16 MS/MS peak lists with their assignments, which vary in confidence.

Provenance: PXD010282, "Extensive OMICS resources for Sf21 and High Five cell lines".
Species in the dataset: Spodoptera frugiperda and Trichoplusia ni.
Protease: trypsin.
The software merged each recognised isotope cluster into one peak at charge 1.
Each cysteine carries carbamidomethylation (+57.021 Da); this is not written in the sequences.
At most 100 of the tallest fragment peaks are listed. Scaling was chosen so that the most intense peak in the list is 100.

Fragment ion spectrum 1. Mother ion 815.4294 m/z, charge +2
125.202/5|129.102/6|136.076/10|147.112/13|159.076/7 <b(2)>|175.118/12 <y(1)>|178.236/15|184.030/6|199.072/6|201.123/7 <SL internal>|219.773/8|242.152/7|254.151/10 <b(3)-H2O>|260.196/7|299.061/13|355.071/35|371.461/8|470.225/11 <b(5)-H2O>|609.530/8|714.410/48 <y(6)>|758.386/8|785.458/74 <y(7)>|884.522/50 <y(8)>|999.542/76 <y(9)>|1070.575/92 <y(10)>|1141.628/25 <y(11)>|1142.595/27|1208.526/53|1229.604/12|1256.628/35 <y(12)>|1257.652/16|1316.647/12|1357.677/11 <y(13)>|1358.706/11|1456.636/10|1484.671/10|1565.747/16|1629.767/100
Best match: ASLTDAADVAPTVLER via the M+1 peak
Assignment confidence: 99%
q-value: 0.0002
Source protein: Rho GTPase-activating protein 44-like isoform X1 (LOC113492030, A0A7E5V9Z6)

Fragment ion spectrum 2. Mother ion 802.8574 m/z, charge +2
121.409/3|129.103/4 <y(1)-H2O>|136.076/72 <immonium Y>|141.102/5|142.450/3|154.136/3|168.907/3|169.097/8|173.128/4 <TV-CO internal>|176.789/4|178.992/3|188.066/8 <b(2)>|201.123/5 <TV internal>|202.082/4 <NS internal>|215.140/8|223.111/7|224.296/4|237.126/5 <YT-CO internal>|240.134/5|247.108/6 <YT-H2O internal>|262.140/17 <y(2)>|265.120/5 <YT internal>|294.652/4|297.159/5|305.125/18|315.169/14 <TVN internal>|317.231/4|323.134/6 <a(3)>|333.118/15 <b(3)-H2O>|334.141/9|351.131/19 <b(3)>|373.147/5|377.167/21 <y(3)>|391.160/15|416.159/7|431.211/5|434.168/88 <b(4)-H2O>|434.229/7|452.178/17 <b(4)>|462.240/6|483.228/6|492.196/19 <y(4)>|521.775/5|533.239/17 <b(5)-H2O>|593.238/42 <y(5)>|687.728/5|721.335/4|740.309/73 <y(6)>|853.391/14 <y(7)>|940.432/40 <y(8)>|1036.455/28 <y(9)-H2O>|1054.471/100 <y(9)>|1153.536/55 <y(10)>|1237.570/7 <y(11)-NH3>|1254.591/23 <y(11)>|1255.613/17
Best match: [Carbamyl]-GSYTVNSLFTDDDK
Assignment confidence: 85%
Could also be: other, 15%
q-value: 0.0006
Source protein: Rho GDP-dissociation inhibitor 3 (LOC113492206, A0A7E5VAQ9)

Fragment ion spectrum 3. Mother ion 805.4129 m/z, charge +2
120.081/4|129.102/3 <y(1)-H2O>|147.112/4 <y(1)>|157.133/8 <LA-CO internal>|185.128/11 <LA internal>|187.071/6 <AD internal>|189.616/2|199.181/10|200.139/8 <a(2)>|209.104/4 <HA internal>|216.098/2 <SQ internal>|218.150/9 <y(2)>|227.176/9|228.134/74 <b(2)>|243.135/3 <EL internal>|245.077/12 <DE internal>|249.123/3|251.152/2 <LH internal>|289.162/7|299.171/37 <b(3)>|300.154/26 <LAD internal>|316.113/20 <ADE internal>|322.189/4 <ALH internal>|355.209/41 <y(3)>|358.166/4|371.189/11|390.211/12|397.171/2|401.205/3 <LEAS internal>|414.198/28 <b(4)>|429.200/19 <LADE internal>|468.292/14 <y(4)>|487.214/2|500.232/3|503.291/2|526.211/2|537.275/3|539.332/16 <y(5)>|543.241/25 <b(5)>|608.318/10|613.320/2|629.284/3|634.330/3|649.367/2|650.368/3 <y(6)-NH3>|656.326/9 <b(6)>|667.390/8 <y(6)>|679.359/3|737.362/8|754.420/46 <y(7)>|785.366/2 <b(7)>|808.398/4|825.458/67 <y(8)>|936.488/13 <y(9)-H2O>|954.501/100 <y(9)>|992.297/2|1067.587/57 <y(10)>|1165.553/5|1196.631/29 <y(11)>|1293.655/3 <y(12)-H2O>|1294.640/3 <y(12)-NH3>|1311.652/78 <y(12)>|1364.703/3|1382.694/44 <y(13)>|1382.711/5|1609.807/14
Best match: [Carbamyl]-ALADELEASQALHAK
Assignment confidence: 80%
Could also be: [Carbamyl]-ALADEIEASQALHAK, 10%
The sequence fits with Ile and with Leu.

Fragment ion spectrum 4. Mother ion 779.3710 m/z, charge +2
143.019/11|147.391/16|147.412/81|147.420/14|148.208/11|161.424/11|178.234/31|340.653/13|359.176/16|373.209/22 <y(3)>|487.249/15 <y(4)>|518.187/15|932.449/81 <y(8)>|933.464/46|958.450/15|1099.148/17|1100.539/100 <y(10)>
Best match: IDNNPAPNAYNPEK via the M+1 peak
Assignment confidence: 90%
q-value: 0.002
Source protein: Uncharacterized protein LOC113508408 isoform X1 (LOC113508408, A0A7E5X3K0)

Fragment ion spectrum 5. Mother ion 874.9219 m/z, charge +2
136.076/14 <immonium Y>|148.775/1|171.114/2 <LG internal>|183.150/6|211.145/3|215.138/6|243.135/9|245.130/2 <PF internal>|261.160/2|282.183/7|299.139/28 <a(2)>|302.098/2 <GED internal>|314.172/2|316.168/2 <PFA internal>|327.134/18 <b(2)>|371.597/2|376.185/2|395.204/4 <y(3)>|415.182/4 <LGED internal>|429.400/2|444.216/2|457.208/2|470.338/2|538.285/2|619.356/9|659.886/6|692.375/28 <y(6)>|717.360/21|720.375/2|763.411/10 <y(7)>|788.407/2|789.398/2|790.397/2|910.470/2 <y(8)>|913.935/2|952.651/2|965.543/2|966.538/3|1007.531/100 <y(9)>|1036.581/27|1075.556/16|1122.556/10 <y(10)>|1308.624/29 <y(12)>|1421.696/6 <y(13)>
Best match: YYLGEDPFAPSIYGR via the M+1 peak
Assignment confidence: 99%
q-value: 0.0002

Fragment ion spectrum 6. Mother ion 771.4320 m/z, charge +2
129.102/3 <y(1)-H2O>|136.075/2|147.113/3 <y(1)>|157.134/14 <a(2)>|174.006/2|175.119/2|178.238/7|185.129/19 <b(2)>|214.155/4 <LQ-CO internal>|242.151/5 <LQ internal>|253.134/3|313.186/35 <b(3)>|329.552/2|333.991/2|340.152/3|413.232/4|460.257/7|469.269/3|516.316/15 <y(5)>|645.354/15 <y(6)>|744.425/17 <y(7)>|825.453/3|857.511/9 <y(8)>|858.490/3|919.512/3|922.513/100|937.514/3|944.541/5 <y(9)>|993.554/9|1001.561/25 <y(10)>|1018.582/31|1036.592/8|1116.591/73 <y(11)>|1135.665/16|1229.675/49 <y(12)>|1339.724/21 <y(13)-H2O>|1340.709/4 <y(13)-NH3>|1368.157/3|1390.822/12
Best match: ALQLN[Deamidated]GSIVEGQAIK
Assignment confidence: 90%
Source protein: Probable splicing factor, arginine/serine-rich 7 (LOC113503821, A0A7E5WLV7)

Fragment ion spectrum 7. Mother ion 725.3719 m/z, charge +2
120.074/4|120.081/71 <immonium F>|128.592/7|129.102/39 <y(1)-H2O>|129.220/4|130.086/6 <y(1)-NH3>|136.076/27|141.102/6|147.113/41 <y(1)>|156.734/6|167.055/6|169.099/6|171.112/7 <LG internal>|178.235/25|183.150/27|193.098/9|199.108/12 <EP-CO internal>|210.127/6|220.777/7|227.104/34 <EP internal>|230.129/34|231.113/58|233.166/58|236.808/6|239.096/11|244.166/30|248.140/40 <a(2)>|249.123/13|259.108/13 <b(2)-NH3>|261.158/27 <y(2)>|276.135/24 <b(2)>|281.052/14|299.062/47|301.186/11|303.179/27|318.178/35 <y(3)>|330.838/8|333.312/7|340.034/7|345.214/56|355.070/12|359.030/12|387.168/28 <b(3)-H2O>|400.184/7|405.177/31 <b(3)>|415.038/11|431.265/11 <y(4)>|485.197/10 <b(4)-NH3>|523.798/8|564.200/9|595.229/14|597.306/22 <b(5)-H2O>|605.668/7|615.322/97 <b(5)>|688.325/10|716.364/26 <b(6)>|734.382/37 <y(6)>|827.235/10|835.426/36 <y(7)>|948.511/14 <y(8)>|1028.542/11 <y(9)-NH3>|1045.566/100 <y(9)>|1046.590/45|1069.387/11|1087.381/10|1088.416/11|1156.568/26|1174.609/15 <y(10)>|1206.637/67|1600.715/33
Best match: QFEPLTTW[Oxidation]LGNK
Assignment confidence: 75%
Could also be: other, 25%

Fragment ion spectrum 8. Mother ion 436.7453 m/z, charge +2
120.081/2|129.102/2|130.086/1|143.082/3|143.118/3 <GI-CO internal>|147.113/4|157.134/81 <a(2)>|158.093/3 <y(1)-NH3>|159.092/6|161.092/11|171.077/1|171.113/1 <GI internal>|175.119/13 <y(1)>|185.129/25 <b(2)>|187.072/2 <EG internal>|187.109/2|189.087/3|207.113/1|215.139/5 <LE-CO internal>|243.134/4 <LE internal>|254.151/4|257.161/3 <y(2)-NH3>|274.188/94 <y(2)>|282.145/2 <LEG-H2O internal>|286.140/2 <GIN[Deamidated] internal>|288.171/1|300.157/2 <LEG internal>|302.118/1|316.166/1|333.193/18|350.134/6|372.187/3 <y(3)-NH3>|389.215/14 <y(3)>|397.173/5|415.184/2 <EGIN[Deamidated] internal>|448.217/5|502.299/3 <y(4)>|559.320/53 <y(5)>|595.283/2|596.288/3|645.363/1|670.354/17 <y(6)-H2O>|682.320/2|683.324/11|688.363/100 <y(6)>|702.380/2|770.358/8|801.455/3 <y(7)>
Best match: ALEGIN[Deamidated]VR
Assignment confidence: 99%
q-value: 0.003

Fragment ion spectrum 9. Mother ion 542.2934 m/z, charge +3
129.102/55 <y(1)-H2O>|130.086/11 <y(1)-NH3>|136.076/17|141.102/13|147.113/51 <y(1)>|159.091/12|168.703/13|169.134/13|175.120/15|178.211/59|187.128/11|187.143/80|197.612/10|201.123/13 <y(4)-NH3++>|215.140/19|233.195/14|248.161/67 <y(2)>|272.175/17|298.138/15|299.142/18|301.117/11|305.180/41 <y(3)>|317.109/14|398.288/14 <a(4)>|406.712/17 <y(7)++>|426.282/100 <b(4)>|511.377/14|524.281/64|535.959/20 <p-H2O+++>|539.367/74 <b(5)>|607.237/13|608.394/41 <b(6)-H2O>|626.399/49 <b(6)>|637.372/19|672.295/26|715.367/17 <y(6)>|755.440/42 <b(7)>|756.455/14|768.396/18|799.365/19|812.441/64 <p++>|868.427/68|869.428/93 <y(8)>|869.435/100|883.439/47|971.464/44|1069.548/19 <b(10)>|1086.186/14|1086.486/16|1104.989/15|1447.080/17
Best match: RGIVLSEGPCHLGTK via the M+1 peak
Assignment confidence: 99%
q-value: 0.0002

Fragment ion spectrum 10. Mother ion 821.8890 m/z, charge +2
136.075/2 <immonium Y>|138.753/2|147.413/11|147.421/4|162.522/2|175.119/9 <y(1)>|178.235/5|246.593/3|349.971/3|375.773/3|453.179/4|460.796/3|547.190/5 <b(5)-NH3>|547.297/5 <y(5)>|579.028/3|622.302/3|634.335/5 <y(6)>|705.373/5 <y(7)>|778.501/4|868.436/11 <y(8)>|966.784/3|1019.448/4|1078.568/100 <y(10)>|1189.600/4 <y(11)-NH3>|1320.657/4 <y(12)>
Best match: SSM[Oxidation]NQPIYASGPFAR via the M+1 peak
Assignment confidence: 99%
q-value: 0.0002
Source protein: Coiled-coil domain-containing protein AGAP005037 isoform X1 (LOC113504335, A0A7E5WNY7)

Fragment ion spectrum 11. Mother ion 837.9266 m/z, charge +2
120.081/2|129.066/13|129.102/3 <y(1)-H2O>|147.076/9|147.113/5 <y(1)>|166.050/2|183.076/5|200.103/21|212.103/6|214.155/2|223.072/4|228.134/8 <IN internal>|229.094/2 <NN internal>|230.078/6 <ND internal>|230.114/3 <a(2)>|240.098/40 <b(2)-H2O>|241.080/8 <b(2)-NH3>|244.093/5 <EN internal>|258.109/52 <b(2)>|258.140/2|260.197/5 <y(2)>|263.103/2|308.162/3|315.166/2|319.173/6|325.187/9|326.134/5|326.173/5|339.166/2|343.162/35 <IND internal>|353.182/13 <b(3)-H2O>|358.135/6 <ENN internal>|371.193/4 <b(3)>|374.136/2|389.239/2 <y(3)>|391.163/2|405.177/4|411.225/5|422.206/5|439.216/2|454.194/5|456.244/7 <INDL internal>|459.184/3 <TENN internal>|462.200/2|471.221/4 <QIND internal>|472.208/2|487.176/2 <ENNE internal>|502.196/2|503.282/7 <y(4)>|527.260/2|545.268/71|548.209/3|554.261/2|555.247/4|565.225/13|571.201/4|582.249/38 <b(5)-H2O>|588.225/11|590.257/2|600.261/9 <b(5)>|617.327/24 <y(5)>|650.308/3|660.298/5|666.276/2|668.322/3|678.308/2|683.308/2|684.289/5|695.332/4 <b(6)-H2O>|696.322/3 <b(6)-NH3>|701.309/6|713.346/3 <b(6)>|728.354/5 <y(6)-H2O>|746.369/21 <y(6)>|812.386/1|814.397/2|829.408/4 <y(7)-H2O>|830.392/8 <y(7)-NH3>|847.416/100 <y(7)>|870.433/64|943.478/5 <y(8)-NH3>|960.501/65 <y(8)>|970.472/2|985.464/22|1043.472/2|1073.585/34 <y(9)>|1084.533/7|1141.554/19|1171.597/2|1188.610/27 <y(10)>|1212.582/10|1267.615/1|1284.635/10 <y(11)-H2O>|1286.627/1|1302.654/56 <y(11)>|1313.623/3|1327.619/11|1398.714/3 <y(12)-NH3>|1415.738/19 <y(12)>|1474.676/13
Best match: EQINDLITENNELK via the M+2 peak
Assignment confidence: 99%
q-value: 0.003
Source protein: Centrosomin isoform X1 (LOC113501081, A0A7E5WBV2)

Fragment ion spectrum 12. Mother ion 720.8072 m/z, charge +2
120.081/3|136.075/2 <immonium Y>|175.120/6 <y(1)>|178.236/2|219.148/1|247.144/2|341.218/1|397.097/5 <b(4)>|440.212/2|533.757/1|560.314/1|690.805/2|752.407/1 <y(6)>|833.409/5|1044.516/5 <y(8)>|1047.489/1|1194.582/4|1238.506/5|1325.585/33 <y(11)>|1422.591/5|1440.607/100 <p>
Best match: DSGDYEMILGYR and a sodium ion in place of a proton (+21.982 Da), position not fixed by the fragments
Assignment confidence: 40%
Could also be: other, 60%

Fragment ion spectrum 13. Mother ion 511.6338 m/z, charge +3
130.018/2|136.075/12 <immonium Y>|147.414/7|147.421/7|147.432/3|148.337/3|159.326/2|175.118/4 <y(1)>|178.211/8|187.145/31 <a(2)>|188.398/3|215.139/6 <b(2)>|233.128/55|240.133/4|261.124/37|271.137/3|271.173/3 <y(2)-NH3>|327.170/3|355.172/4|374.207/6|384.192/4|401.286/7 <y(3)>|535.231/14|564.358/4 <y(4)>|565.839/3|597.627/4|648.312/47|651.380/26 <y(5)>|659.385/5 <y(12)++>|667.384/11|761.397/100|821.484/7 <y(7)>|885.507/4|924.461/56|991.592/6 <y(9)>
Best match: TIPTQGLAVSYIIR via the M+1 peak
Assignment confidence: 99%
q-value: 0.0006

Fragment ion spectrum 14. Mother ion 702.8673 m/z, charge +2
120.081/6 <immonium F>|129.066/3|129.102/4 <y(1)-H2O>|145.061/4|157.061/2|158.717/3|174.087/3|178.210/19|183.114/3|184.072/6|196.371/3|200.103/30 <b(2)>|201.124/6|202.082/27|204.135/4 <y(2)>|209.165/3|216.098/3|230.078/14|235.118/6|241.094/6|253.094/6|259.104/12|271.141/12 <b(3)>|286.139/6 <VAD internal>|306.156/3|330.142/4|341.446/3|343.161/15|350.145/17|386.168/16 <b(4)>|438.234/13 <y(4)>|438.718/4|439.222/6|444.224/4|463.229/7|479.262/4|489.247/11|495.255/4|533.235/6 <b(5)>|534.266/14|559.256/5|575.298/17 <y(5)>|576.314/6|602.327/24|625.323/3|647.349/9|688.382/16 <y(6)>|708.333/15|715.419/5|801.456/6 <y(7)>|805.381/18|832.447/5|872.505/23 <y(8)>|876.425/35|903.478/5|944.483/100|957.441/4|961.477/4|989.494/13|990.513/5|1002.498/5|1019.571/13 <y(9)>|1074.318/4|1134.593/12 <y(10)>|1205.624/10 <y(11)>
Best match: [Carbamyl]-GVADFAIIHYAGK
Assignment confidence: 85%
Could also be: other, 15%
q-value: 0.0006

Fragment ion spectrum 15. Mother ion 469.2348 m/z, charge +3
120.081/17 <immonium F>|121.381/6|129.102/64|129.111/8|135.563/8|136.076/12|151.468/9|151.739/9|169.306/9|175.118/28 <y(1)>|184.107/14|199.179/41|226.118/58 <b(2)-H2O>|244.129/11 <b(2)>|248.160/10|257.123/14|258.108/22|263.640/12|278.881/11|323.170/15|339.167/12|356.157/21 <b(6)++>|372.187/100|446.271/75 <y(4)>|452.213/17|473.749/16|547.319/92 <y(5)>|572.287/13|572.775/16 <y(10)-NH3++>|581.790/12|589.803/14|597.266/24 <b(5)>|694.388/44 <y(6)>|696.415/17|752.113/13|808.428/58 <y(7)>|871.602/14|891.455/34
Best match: DKSEHNFTGTLR via the M+1 peak
Assignment confidence: 99%
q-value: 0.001
Source protein: PDZ and LIM domain protein Zasp isoform X4 (LOC113495458, A0A7E5VNX1)

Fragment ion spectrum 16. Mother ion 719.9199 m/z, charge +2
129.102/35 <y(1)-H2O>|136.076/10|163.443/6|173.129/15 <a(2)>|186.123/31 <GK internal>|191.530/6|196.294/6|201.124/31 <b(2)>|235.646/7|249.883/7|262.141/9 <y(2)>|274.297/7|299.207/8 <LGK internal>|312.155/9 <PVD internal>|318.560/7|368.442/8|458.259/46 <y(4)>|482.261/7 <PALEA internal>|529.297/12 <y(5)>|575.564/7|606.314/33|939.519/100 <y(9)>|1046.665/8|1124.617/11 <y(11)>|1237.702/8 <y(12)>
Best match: SLLGKPALEAPVDK via the M+1 peak
Assignment confidence: 90%
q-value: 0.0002
Source protein: Protein windpipe (LOC113496895, A0A7E5VUR2)